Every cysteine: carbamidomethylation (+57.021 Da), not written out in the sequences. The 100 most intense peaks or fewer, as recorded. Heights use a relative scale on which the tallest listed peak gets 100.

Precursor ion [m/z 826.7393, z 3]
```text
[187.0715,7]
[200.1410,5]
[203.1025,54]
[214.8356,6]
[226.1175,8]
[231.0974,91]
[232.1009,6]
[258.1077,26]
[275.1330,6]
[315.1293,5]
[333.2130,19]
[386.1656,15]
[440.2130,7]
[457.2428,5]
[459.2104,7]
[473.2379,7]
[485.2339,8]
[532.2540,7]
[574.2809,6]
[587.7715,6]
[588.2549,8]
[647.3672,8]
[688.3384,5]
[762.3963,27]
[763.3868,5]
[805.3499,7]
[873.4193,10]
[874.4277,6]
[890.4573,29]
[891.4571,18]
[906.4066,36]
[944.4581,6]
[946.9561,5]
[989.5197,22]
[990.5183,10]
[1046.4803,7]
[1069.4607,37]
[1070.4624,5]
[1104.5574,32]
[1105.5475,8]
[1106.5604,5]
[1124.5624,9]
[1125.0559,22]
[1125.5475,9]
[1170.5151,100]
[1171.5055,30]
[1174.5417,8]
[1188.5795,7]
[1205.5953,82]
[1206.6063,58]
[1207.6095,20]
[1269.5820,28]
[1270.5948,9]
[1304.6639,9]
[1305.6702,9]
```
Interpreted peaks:
333.2130: y3+ +SVK
647.3672: y6+ +NSI
762.3963: y7+ +D
890.4573: y8+ +Q
989.5197: y9+ +V
1104.5574: y10+ +D
1205.5953: y11+ +T
1304.6639: y12+ +V
1124.5624: y20++
231.0974: b2+ +TE
459.2104: b4+ +ID
1046.4803: b9+
1174.5417: b10+ +Q
587.7715: b10++
873.4193: y8-NH3+
1188.5795: y11-NH3+
203.1025: a2+
232.1009: b2+ isotope
874.4277: y8-NH3+ isotope
891.4571: y8+ isotope
990.5183: y9+ isotope
1125.0559: y20++ isotope
1206.6063: y11+ isotope
1207.6095: y11+ 2nd isotope
1305.6702: y12+ isotope
Best candidate: TEIDKPSQM(+15.99)QVTDVQDNSISVK
Conf.: 99%
Next best: -
Mods: oxidation on M9 | Formula: C102H172N28O41S | Precursor mass error: +0.2 ppm | Intensity explained: 58% | Protein's organism: Homo sapiens | Precursor neutral mass: 2477.196 Da

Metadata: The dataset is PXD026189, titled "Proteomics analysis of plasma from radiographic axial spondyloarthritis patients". Sample source (organism): Homo sapiens. Experimental condition: material: depleted plasma; treatment: adalimumab; clinical group: axial spondyloarthritis, non-responder. Protein digestion was performed with trypsin. The peptides were measured on Q Exactive HF.